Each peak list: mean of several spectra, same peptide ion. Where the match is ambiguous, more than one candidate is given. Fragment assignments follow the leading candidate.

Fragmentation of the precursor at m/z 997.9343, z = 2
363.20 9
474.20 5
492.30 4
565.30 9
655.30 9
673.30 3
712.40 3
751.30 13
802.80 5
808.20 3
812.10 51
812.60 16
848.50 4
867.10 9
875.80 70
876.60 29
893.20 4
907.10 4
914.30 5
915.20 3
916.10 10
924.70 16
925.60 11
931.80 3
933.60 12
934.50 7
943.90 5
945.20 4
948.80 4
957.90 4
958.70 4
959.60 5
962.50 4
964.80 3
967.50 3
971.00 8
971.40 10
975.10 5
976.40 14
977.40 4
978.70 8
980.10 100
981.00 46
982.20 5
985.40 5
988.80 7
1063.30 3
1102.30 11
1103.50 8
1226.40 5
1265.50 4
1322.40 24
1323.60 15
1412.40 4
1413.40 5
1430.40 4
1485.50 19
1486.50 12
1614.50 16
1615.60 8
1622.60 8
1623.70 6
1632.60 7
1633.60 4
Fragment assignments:
  363.20 y3
  565.30 y5
  751.30 y7
  914.30 y8
  1102.30 y10
  1265.50 y11
  1322.40 y12
  1485.50 y13
  1622.60 y14
  812.10 y14^2+
  875.80 y15^2+
  933.60 y16^2+
  673.30 b5
  893.20 b7
  1430.40 b12
  1632.60 b14
  867.10 y15-H2O^2+
  655.30 b5-H2O
  712.40 b6-H2O
  976.40 b8-H2O
  1063.30 b9-H2O
  1226.40 b10-H2O
  1412.40 b12-H2O
  1413.40 b12-NH3
  1614.50 b14-H2O
  988.80 precursor-H2O^2+
  915.20 y8 13C
  1103.50 y10 13C
  1323.60 y12 13C
  1486.50 y13 13C
  1623.70 y14 13C
  1633.60 b14 13C
Candidates, best first:
1. EDKHYGYTSYSVSDSEK (very high, 99%)
Modified residues: none
Formula: C86H123N21O34
Theoretical neutral mass: 1993.8541 Da
Explained intensity: 52%
Backbone bonds with an ion: 11 of 16
Species: Rattus norvegicus
Stretches of unproven order: T8-S9, S11-V12, S13-D14, S15-K17

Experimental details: Taxon: Rattus norvegicus. Fragmentation method: CID. MS2 resolution: low (0.5 m/z tolerance).